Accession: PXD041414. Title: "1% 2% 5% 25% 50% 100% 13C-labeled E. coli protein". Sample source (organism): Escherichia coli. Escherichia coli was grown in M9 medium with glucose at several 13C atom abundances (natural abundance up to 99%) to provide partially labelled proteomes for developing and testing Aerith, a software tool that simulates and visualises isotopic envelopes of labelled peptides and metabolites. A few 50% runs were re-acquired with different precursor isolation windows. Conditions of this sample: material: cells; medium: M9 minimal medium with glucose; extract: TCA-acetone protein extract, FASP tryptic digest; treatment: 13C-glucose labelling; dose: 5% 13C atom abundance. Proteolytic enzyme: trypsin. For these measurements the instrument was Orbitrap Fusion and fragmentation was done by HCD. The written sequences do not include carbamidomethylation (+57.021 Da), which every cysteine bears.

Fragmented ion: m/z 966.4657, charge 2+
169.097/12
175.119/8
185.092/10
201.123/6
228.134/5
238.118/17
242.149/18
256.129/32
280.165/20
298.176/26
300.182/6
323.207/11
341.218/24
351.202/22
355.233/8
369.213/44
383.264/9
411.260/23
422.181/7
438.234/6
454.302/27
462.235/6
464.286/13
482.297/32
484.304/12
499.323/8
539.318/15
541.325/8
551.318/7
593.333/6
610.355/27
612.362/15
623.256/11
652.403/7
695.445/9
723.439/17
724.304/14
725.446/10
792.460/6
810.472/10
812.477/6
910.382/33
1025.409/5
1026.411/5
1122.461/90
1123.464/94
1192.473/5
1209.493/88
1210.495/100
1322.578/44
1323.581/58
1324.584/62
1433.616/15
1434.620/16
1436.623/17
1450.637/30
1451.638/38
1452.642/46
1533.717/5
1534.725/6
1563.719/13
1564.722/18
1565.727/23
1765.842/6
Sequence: APSLLQLSPDWTSNSCR [99%]
Mods: only the fixed ones
Mass error: -2.0 ppm
Intensity explained: 90%
Backbone bonds with an ion: 13 of 16
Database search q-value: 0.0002
Protein: Colicin I receptor (cirA, P17315)
Protein positions: 420-436
Taxon: Escherichia coli
Neutral mass: 1930.917 Da
Residues the ladder does not order: A1-P2, S13-N14, S15-C16
Fragment assignments: b2 169.097 | y1 175.119 | int(PS) 185.092 | int(SL) 201.123 | a3 228.134 | b3-H2O 238.118 | int(LQ) 242.149 | b3 256.129 | int(PSL-H2O) 280.165 | int(PSL) 298.176 | a4 341.218 | b4-H2O 351.202 | int(LLQ) 355.233 | b4 369.213 | int(PSLL) 411.260 | y3 422.181 | a5 454.302 | b5-H2O 464.286 | b5 482.297 | int(PSLLQ) 539.318 | b6-NH3 593.333 | b6 610.355 | y5 623.256 | int(PSLLQL) 652.403 | a7 695.445 | b7 723.439 | y6 724.304 | b8-H2O 792.460 | b8 810.472 | y7 910.382 | y8 1025.409 | y8 isotope 1026.411 | y9 1122.461 | y9 isotope 1123.464 | y10-NH3 1192.473 | y10 1209.493 | y10 isotope 1210.495 | y11 1322.578 | y11 isotope 1323.581 | y11 2nd isotope 1324.584 | y12-NH3 1433.616 | y12-NH3 isotope 1434.620 | y12 1450.637 | y12 isotope 1451.638 | y12 2nd isotope 1452.642 | y13 1563.719 | y13 isotope 1564.722 | y13 2nd isotope 1565.727